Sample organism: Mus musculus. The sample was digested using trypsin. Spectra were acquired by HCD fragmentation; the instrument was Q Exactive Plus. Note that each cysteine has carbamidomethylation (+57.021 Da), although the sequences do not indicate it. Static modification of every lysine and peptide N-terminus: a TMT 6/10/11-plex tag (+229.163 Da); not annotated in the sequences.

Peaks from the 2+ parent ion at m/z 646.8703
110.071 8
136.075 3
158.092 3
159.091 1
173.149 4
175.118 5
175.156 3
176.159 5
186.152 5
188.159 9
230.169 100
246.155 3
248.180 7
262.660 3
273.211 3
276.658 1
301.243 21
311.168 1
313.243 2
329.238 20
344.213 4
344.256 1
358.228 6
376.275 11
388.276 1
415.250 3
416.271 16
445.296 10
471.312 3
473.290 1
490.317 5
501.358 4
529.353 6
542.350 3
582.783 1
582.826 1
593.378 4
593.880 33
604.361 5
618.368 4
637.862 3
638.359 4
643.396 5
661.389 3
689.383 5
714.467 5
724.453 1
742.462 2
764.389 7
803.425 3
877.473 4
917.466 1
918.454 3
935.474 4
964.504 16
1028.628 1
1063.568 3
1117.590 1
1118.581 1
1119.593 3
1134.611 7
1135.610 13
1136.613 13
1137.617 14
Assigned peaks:
| m/z | ion |
|---|---|
| 230.17 | intact tag |
| 301.24 | a1 |
| 329.24 | b1 |
| 376.28 | y1 |
| 388.28 | a2 |
| 416.27 | b2 |
| 473.29 | y2-NH3 |
| 490.32 | y2 |
| 501.36 | a3 |
| 529.35 | b3 |
| 604.36 | y3 |
| 637.86 | precursor-H2O^2+ |
| 638.36 | precursor-NH3^2+ |
| 661.39 | a4 |
| 689.38 | b4 |
| 764.39 | y4 |
| 803.43 | b5 |
| 877.47 | y5 |
| 917.47 | b6 |
| 964.50 | y6 |
Proposed sequence: VSLCNNK
ID confidence: 99%
Cleavages seen: 6 of 6; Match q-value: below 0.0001; Order not fixed by the main ion series: none